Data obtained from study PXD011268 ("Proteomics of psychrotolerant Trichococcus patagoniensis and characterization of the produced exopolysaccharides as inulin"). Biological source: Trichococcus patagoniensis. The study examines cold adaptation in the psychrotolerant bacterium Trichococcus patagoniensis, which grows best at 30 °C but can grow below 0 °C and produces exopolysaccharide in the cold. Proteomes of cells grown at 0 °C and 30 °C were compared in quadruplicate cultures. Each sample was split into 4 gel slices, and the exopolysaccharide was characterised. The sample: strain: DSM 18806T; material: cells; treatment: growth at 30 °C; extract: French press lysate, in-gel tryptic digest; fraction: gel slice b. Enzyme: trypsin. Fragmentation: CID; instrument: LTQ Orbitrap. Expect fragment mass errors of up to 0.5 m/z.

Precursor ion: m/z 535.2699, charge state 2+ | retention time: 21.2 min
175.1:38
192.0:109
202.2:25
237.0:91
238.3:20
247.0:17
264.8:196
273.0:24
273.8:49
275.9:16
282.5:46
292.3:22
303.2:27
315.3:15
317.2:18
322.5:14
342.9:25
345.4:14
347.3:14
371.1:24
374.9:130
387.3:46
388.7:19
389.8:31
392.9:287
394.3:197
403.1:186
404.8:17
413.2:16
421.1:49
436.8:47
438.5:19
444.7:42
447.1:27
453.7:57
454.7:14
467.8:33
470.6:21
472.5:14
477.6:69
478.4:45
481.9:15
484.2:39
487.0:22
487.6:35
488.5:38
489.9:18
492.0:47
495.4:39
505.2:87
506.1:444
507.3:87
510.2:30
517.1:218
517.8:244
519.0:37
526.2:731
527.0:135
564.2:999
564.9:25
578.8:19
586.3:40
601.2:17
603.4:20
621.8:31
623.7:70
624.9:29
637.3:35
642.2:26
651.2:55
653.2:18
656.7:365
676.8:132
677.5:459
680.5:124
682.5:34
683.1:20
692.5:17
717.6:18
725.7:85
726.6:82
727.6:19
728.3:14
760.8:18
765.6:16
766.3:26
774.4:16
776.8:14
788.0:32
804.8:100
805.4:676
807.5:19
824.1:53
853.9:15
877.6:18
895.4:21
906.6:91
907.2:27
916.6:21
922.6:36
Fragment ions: y1 +R = 175.1 | y4 +PYE = 564.2 | y5 +L = 677.5 | y6 +Q = 805.4 | y6(2+) = 403.1 | y7 +T = 906.6 | b2 +YT = 264.8 | b4 +QL = 506.1 | b5 +P = 603.4 | b6 +Y = 766.3 | b7 +E = 895.4 | y6-18(2+) = 394.3 | b5-17 = 586.3 | a2 = 237.0 | prec-18(2+) = 526.2
Interpretation: YTQLPYER
Reliability: near certain
Mods: none | Theoretical neutral mass: 1068.5240 Da | Precursor mass error: +1.2 ppm | Explained intensity: 50% | Bond coverage: 7 of 7 | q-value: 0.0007 | Protein: Asparagine--tRNA ligase (asnS, A0A2T5ILL7) | Taxon: Trichococcus patagoniensis